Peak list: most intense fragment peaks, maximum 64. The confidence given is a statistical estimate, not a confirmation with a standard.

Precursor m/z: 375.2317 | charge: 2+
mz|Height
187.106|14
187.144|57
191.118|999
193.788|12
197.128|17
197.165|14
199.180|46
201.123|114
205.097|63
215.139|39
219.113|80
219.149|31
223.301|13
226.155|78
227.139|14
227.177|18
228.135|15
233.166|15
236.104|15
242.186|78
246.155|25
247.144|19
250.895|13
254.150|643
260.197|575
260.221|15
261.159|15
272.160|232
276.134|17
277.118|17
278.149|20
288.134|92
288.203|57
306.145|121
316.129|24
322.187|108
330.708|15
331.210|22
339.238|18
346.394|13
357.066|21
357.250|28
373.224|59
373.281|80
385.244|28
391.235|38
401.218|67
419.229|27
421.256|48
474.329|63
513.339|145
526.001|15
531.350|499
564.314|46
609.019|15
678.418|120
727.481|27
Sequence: AFGTILK, probability 99%
Mods: none
Chemical formula: C36H60N8O9
Precursor error: +0.7 ppm
Intensity explained: 79%
Backbone bonds with an ion: 5 of 6
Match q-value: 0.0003
Assignments: a(2) (191.118); int. GTI-18 (254.150); y(2) (260.197); y(5) (531.350); int. GTI (272.160); y(5)-18 (513.339); int. FGT (306.145); y(6) (678.418); int. FGT-18 (288.134); b(2) (219.113); y(3) (373.281); y(2)-18 (242.186); y(4) (474.329); int. FG (205.097); int. TI-28 (187.144); int. IL-28 (199.180); int. TI (215.139); int. GTIL (385.244); int. FGTI (419.229); int. IL (227.177); int. TI-18 (197.128); b(3) (276.134); y(6)-18^2 (330.708)

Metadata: Sample species: Chlorobaculum tepidum TLS. Experimental condition: material: extracellular sulfur globules; time: 40 hours post incubation. The peptides result from digestion with trypsin. Precursor fragmentation: HCD.